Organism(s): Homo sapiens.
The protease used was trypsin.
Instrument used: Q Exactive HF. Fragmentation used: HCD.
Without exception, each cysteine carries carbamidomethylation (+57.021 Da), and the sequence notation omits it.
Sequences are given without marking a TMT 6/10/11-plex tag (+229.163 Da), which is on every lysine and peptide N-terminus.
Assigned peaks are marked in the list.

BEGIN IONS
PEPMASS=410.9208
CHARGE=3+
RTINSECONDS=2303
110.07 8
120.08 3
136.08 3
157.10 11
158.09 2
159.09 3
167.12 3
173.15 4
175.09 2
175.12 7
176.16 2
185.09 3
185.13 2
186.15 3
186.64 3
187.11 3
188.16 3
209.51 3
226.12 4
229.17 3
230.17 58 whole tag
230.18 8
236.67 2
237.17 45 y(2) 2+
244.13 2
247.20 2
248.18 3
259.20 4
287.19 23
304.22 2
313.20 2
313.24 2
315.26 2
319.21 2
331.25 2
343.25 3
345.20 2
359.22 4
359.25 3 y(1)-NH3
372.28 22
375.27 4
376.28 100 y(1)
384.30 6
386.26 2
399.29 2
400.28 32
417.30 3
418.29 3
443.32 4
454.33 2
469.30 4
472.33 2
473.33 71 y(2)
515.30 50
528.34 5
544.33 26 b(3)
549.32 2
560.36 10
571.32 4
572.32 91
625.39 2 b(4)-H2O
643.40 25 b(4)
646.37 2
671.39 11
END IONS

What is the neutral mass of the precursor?
That works out to 1229.741 Da: (m/z − 1.00728) × 3.

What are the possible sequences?
NSIVDPK
Assignment confidence: fairly high

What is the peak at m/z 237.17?
What appears at m/z 237.17 is y(2) 2+, namely the last 2 residues (PK), charge 2+.

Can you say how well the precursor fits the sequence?
The m/z should be 410.9201 in theory, so the error is +1.7 ppm.

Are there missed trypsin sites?
None present.